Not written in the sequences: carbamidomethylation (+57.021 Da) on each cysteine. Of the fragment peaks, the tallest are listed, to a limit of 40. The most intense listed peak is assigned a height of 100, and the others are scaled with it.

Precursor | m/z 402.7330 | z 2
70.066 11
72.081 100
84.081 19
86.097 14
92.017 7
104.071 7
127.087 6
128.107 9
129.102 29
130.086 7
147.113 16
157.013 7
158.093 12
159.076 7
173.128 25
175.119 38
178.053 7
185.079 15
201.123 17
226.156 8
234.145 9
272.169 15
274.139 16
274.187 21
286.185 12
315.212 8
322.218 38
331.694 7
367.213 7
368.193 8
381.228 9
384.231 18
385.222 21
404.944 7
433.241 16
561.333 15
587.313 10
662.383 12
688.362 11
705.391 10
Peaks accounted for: {"72.081": "Imm-V", "84.081": "Imm-K-17", "129.102": "y1-18", "130.086": "y1-17", "147.113": "y1", "173.128": "a2", "201.123": "b2", "433.241": "y4", "587.313": "y5-17", "688.362": "y6-17", "705.391": "y6"}
Putative peptide: VTK[Carbamyl]SAQK
P(correct): 0.75
Close rivals: [Carbamyl]-VTKSAQK (0.10)

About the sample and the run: The origin of the sample is Homo sapiens. Digested with trypsin. Peptides were fragmented with HCD and the spectra were recorded on Q Exactive HF.